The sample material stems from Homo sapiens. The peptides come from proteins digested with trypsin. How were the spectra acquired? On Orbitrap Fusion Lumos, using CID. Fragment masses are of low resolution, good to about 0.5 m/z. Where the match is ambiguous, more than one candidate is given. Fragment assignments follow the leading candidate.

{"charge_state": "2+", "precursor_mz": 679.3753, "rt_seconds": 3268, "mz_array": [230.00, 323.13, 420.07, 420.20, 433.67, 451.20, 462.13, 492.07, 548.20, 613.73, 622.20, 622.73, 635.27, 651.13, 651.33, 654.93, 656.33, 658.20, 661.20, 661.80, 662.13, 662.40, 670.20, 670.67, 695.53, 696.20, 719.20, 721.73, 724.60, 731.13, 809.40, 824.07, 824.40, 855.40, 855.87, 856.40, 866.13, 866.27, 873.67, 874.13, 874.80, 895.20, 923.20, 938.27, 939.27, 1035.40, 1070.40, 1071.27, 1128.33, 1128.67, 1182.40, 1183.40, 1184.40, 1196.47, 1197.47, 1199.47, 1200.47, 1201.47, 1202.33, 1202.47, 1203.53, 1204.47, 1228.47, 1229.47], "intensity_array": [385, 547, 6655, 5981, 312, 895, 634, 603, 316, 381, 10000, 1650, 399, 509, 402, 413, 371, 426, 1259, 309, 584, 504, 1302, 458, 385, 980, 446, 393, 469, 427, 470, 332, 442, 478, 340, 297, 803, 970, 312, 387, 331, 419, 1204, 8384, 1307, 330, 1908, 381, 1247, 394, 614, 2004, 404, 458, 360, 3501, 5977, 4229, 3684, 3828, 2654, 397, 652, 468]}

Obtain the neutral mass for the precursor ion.
It comes to 1356.736 Da, via (m/z − 1.00728) × 2.

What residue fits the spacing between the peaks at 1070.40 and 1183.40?
A residue mass of 113.08, that of leucine or isoleucine (L/I), matches the observed gap of 113.00.

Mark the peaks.
622.20: y5-NH3, 938.27: y7, 420.07: b1, 1183.40: b7, 1070.40: b6, 939.27: y7 13C, 670.20: p-H2O++, 923.20: b5, 696.20: y6, 866.27: b4, 492.07: y4, 719.20: b3, 1184.40: b7 13C, 1071.27: b6 13C

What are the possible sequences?
1. (tmtpro)-DK(glut)GFGFIR, probability 90%

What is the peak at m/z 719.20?
The ion at m/z 719.20 is b3, corresponding to the first 3 residues (DKG), charge 1+.

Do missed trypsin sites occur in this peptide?
Zero missed sites.